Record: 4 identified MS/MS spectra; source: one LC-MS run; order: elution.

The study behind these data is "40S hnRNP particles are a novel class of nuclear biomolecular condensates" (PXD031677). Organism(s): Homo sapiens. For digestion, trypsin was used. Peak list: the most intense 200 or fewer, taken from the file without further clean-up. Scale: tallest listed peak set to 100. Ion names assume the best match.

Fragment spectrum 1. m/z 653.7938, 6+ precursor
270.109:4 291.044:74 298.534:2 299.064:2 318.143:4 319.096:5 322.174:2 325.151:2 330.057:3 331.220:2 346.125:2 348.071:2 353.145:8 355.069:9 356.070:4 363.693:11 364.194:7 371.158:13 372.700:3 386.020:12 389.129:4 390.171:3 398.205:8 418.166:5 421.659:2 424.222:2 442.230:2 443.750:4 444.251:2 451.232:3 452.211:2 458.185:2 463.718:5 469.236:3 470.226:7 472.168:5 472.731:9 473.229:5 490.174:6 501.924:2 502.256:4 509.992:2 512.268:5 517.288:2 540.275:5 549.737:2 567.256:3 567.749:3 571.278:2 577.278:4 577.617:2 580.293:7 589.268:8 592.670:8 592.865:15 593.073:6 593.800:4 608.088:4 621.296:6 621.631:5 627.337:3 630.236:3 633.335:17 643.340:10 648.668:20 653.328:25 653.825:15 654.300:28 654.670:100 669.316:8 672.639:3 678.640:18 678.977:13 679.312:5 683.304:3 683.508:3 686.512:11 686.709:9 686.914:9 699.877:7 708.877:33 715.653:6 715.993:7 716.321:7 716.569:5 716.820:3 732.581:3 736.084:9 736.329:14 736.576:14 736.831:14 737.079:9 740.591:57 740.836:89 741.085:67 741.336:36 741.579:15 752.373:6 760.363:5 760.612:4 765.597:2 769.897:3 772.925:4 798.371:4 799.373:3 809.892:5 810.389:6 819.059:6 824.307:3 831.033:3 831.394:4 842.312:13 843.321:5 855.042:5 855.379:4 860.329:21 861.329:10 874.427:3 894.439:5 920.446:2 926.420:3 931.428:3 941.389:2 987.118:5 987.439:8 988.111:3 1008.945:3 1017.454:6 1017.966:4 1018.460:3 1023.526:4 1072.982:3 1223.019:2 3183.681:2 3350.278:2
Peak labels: b16-H2O++ (740.836), b16-H2O++ M+1 (741.336), y13++ (708.877), b9 (860.329), y19+++ (678.640), b9-H2O (842.312), int PGSE (371.158), y19+++ M+1 (678.977), b9 M+1 (861.329), y9++ (472.731), int PGDK (398.205), y11++ (580.293), int PGSEV (470.226), y19++ (1017.454), y14++ (752.373), b5 (490.174), y17+++ (621.296), y15++ M+1 (810.389), y19+++ M+2 (679.312), b9-H2O M+1 (843.321), b5-H2O (472.168), y28+++ (987.118), y9++ M+1 (473.229), y17+++ M+1 (621.631), int PGDKAA (540.275), y9-H2O++ (463.718), y15++ (809.892), int PGD (270.109), y14+++ M+1 (502.256), b4 (389.129), y19-NH3++ (1008.945), int PGDKA (469.236), y17++ (931.428), y23+++ (831.033), y20-NH3++ (1072.982), y14+++ (501.924), y2 (331.220), b10-H2O (941.389), int DET (346.125), y11-H2O++ (571.278), y4 (517.288), int AEEQ (458.185)
Best candidate: SGDETPGSEVPGDKAAEEQGDDQDSEKSKPAGSDGERR (90%)
Elemental formula: C154H245N49O71 | Calculated monoisotopic mass: 3916.7067 Da | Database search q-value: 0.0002

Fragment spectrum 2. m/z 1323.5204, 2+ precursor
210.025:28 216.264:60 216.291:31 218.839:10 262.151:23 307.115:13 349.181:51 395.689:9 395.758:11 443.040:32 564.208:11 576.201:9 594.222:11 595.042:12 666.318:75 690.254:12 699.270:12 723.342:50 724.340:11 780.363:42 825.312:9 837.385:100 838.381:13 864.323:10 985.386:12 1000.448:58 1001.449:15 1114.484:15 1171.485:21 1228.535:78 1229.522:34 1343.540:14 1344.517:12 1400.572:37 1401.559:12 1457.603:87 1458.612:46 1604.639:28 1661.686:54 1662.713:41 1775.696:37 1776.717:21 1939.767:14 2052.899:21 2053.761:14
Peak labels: y9 (837.385), y16 (1457.603), y13 (1228.535), y6 (666.318), y10 (1000.448), y18 (1661.686), y3 (349.181), y7 (723.342), y16 M+1 (1458.612), y8 (780.363), y15 (1400.572), y2 (262.151), y10 M+1 (1001.449), y11 (1114.484), y9 M+1 (838.381), b9-H2O (690.254), y7 M+1 (724.340), b7 (594.222), b7-H2O (576.201)
Best candidate: GSYGGGDGGYNGFGGDGGNYGGGPGYSSR (90%)
Elemental formula: C111H148N34O43 | Calculated monoisotopic mass: 2645.0439 Da | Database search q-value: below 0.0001

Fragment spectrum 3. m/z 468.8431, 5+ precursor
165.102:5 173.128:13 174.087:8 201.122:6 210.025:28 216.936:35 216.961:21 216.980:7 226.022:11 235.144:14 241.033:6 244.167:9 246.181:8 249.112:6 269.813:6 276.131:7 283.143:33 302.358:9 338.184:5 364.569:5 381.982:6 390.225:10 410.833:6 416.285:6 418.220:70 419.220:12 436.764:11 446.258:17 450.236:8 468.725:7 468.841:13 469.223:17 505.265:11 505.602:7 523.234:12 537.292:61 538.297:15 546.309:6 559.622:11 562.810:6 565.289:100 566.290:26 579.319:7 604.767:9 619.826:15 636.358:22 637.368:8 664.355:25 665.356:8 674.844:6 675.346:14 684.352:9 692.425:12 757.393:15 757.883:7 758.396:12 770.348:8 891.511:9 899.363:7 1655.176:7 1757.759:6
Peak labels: b5 (565.289), b4 (418.220), a5 (537.292), b5++ (283.143), b5 M+1 (566.290), b6 (664.355), a6 (636.358), a5 M+1 (538.297), y12++ (619.826), y14++ (757.393), y13-NH3++ (675.346), precursor^5 (468.841), y3++ (173.128), b4 M+1 (419.220), y14+++ (505.265), y9++ (436.764), y15+++ (559.622), a4 (390.225), y5++ (244.167), b6 M+1 (665.356), y2 (246.181), b13++ (770.348), y14+++ M+1 (505.602), y13-H2O++ (674.844), y11++ (562.810), y4 (416.285)
Best candidate: RGFGFVYFQNHDAADKAAVVK (99%)
Elemental formula: C108H158N30O29 | Calculated monoisotopic mass: 2339.1811 Da | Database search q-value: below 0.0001

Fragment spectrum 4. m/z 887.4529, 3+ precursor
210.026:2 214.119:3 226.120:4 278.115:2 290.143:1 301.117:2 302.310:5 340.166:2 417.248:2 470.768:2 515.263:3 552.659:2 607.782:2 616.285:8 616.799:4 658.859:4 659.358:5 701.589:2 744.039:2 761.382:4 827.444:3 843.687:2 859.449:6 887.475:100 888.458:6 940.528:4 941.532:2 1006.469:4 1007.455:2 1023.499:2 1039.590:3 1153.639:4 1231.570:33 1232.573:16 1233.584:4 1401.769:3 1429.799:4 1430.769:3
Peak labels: y10 (1231.570), y10 M+1 (1232.573), b12++ M+1 (659.358), b11 (1153.639), y6 (761.382), b12++ (658.859), y8 (1006.469), y10 M+2 (1233.584), b13 (1429.799), b9 (940.528), int PQ (226.120), b8 (827.444), int VN (214.119), b10 (1039.590), b9++ (470.768), int PQN (340.166), y10-NH3++ (607.782), b9 M+1 (941.532), int NY (278.115), y3 (417.248)
Best candidate: GDIGRTNLIVNYLPQNMTQDELR (90%)
Elemental formula: C113H186N34O38S | Calculated monoisotopic mass: 2659.3388 Da | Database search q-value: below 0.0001